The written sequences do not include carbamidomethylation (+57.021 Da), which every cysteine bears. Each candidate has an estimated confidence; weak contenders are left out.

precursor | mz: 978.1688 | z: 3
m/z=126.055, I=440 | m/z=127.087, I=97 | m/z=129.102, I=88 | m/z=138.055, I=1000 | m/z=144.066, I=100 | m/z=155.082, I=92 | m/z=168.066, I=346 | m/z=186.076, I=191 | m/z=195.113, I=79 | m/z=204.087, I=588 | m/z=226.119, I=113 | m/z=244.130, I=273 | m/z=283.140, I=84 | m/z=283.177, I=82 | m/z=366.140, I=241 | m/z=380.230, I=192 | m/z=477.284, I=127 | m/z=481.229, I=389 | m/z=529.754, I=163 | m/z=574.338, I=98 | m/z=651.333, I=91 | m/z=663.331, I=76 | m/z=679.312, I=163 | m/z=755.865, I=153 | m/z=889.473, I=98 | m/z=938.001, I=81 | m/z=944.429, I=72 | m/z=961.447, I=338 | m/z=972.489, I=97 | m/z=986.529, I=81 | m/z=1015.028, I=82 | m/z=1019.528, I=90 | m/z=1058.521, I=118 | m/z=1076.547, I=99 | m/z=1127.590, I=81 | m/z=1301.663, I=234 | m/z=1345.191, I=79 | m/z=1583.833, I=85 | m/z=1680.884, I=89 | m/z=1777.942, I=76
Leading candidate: [Carbamyl]-QQPPGQPKGPPPPPGQPQNGGQPPPGQPK (confidence 0.60)
Fragment ions:
129.102,y1-H2O
651.333,y13++
679.312,b6
972.489,p-NH3+++
1015.028,y21++
1058.521,b10
1076.547,y11
1127.590,y23++
1301.663,y13
1345.191,b27++

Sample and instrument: Organism(s): Homo sapiens. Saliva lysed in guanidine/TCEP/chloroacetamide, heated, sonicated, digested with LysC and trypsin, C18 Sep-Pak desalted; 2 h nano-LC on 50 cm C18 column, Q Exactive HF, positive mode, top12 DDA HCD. Fragmentation mode: HCD.